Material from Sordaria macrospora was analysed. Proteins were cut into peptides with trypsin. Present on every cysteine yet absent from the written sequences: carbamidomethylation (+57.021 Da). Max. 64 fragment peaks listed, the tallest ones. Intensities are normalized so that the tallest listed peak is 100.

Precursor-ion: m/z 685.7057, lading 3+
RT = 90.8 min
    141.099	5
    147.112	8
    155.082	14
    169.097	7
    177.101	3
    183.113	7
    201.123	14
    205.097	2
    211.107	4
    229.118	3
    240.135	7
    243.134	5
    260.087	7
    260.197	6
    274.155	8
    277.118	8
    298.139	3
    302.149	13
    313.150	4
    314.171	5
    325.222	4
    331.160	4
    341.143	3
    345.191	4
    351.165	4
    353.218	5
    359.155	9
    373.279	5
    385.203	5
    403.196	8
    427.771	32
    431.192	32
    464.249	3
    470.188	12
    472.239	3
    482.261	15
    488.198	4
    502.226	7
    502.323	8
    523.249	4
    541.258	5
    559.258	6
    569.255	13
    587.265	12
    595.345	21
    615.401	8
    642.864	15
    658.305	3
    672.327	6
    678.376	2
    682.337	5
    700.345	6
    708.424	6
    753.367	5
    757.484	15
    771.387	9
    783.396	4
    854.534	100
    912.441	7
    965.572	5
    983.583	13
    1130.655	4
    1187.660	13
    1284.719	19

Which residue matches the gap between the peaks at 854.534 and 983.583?
For a gap of 129.049, the match is glutamate (E), with residue mass 129.043.

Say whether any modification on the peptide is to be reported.
No, none to report.

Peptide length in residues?
20 residues.

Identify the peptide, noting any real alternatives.
1. EVSDGVIAPGFEPAAIEILK, probability 99%

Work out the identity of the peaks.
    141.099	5 [?]
    147.112	8 [y1]
    155.082	14 [internal PG]
    169.097	7 [internal AP]
    177.101	3 [internal GF-CO]
    183.113	7 [?]
    201.123	14 [a2]
    205.097	2 [internal GF]
    211.107	4 [b2-H2O]
    229.118	3 [b2]
    240.135	7 [internal PAA]
    243.134	5 [internal IE]
    260.087	7 [internal SDG]
    260.197	6 [y2]
    274.155	8 [?]
    277.118	8 [internal FE]
    298.139	3 [b3-H2O]
    302.149	13 [internal PGF]
    313.150	4 [?]
    314.171	5 [internal AIE]
    325.222	4 [?]
    331.160	4 [?]
    341.143	3 [?]
    345.191	4 [?]
    351.165	4 [?]
    353.218	5 [internal PAAI]
    359.155	9 [internal VSDG]
    373.279	5 [y3]
    385.203	5 [?]
    403.196	8 [?]
    427.771	32 [y8++]
    431.192	32 [internal PGFE]
    464.249	3 [?]
    470.188	12 [b5-H2O]
    472.239	3 [?]
    482.261	15 [internal PAAIE]
    488.198	4 [b5]
    502.226	7 [?]
    502.323	8 [y4]
    523.249	4 [?]
    541.258	5 [?]
    559.258	6 [?]
    569.255	13 [b6-H2O]
    587.265	12 [b6]
    595.345	21 [internal PAAIEI]
    615.401	8 [y5]
    642.864	15 [y12++]
    658.305	3 [?]
    672.327	6 [?]
    678.376	2 [y13++]
    682.337	5 [b7-H2O]
    700.345	6 [b7]
    708.424	6 [?]
    753.367	5 [b8-H2O]
    757.484	15 [y7]
    771.387	9 [b8]
    783.396	4 [?]
    854.534	100 [y8]
    912.441	7 [?]
    965.572	5 [y9-H2O]
    983.583	13 [y9]
    1130.655	4 [y10]
    1187.660	13 [y11]
    1284.719	19 [y12]

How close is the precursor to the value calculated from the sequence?
Calculated m/z 685.7051 implies an error of +0.8 ppm.

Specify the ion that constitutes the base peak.
m/z 854.534, ion y8, the last 8 residues (PAAIEILK), charge 1+.

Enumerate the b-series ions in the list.
b2, b5, b6, b7 and b8.